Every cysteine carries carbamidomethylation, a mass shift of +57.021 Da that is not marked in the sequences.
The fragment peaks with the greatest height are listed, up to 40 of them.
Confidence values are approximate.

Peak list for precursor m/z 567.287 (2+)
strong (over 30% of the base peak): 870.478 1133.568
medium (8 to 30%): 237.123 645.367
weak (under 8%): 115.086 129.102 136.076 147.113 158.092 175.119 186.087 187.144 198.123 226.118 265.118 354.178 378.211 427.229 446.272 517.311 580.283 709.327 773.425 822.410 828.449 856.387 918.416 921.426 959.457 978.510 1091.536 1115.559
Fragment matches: y1 = 175.119; y4 = 580.283; y5 = 709.327; y6 = 822.410; y7 = 978.510; b7 = 959.457; y1-NH3 = 158.092; precursor = 1133.568; Imm-Y = 136.076
Top hit: [Delta:H(2)C(2)]-ERIEQYNR
Posterior probability: 0.30

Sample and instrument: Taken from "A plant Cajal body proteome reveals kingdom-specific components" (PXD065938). Species of origin: Nicotiana benthamiana. The sample: material: leaf nuclear fractions and isolated Cajal bodies; extract: fluorescence-activated sorted nuclei and particles, crosslink reversed; method: label-free, Orbitrap Exploris 480, top20 HCD; pooled peak list. The proteins underwent trypsin digestion. Where isotope peaks gave a fragment's charge, it was converted to its singly charged m/z.